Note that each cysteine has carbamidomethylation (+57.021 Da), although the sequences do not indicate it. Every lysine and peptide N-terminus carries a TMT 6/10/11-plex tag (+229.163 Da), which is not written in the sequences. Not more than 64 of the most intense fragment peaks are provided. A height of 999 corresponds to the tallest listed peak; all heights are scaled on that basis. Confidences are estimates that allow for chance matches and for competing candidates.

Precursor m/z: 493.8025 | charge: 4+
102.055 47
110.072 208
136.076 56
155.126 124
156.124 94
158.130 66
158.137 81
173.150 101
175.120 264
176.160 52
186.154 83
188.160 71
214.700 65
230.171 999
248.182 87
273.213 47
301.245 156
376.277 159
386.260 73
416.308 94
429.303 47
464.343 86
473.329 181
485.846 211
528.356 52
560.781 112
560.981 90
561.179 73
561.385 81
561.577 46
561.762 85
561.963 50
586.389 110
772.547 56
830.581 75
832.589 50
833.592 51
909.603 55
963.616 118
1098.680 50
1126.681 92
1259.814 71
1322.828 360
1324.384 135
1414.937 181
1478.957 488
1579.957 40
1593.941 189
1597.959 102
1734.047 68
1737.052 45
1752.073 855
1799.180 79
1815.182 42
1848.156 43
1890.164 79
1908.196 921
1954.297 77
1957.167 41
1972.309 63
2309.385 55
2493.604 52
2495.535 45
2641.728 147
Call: VGM(ox)KHYHLKR
Confidence: 45%
Close rivals: PTWARNWKPK as its M+1 isotope (5%)
More than one sequence is compatible with the scan.
What each peak is, assuming the first:
102.055 47 ?
110.072 208 imm. H
136.076 56 imm. Y
155.126 124 ?
156.124 94 ?
158.130 66 ?
158.137 81 ?
173.150 101 ?
175.120 264 y1
176.160 52 ?
186.154 83 ?
188.160 71 ?
214.700 65 ?
230.171 999 whole tag
248.182 87 ?
273.213 47 ?
301.245 156 a1
376.277 159 ?
386.260 73 b2
416.308 94 ?
429.303 47 ?
464.343 86 ?
473.329 181 ?
485.846 211 ?
528.356 52 ?
560.781 112 ?
560.981 90 ?
561.179 73 ?
561.385 81 ?
561.577 46 ?
561.762 85 ?
561.963 50 ?
586.389 110 ?
772.547 56 ?
830.581 75 ?
832.589 50 ?
833.592 51 ?
909.603 55 ?
963.616 118 b5-CH4SO
1098.680 50 ?
1126.681 92 b6-CH4SO
1259.814 71 ?
1322.828 360 ?
1324.384 135 ?
1414.937 181 ?
1478.957 488 ?
1579.957 40 y9-CH4SO
1593.941 189 ?
1597.959 102 ?
1734.047 68 ?
1737.052 45 ?
1752.073 855 ?
1799.180 79 ?
1815.182 42 ?
1848.156 43 ?
1890.164 79 ?
1908.196 921 ?
1954.297 77 ?
1957.167 41 ?
1972.309 63 ?
2309.385 55 ?
2493.604 52 ?
2495.535 45 ?
2641.728 147 ?

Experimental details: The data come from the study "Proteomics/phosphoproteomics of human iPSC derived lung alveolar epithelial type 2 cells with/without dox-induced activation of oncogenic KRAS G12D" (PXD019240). Sampled organism(s): Homo sapiens. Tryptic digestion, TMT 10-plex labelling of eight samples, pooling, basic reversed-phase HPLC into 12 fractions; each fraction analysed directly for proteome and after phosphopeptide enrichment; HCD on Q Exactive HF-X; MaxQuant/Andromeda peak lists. Experimental condition: strain: iPSC line with NKX2-1 GFP and SFTPC tdTomato reporters; material: iPSC-derived alveolar epithelial type 2 cells; genotype: doxycycline-inducible KRAS G12D in AAVS1; extract: whole proteome; tmt mix: doxycycline vs vehicle. The proteins had been digested by trypsin. MS/MS acquired on Q Exactive HF-X. The software merged each recognised isotope cluster into one peak at charge 1.